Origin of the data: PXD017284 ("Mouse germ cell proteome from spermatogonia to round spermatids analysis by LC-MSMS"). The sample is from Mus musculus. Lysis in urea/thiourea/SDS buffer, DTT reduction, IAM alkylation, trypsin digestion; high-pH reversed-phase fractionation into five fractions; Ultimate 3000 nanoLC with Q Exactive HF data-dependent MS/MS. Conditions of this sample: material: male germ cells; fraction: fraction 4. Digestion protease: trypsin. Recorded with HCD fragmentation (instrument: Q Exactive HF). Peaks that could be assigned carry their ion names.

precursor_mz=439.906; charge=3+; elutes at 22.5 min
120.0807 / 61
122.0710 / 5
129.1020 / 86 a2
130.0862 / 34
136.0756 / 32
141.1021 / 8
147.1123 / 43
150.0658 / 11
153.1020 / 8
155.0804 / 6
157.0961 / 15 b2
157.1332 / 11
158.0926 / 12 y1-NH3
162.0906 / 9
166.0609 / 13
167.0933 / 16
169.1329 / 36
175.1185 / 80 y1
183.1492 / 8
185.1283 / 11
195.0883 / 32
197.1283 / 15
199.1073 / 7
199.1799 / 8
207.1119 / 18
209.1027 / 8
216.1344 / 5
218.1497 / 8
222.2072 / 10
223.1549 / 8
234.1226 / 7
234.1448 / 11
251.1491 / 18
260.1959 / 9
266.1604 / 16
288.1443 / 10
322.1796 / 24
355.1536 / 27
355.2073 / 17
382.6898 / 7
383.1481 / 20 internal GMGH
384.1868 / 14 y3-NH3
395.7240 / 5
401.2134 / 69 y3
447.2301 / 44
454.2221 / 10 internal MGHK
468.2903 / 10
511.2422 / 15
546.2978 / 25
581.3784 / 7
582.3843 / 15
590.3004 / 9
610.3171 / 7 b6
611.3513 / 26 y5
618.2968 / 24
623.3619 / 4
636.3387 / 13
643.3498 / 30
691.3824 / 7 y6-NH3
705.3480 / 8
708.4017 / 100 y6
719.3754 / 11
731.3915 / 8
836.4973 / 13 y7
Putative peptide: VGMGHKPPIPER
How sure: 99%
Close rivals: none close
PTMs: none
Elemental formula: C58H96N18O15S
Theoretical neutral mass: 1316.7023 Da
Intensity explained: 36%
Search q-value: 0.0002
Stretches of unproven order: V1-G2, M3-H5, P8-I9, P10-E11